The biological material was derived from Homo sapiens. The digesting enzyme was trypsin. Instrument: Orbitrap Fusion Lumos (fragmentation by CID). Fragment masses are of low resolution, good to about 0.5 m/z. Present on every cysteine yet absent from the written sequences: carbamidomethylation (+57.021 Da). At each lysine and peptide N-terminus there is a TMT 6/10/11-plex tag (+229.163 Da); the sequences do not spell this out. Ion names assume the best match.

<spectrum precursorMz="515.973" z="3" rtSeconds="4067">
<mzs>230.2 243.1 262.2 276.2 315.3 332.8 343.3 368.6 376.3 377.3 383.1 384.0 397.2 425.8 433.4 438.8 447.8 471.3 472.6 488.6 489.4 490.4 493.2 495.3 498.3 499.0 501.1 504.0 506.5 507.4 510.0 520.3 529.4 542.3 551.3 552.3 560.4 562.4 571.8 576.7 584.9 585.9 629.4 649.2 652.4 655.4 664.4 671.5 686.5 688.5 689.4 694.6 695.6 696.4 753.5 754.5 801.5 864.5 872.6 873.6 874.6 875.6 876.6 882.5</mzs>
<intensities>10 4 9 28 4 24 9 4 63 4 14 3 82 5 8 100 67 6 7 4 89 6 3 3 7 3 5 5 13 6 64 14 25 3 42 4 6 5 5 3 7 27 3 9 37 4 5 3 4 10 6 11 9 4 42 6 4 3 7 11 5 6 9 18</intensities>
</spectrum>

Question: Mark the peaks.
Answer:
- y1, 376.3
- y2, 489.4
- y3, 652.4
- y4, 753.5
- y5, 882.5
- y6^2+, 498.3
- b3, 551.3
- b3^2+, 276.2
- b4, 664.4
- b4^2+, 332.8
- b5^2+, 397.2
- b6^2+, 447.8
- b7^2+, 529.4
- b8^2+, 585.9
- y2-H2O, 471.3
- y5-H2O, 864.5
- b6-H2O^2+, 438.8
- b7-H2O^2+, 520.3
- p-H2O^3+, 510.0
- y2 M+1, 490.4
- b3 M+1, 552.3
- y4 M+1, 754.5

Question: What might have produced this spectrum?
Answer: SPHIETYLK, 0.99

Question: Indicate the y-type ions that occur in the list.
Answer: y1, y2, y3, y4, y5 and y6.

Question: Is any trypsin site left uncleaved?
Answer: None were missed.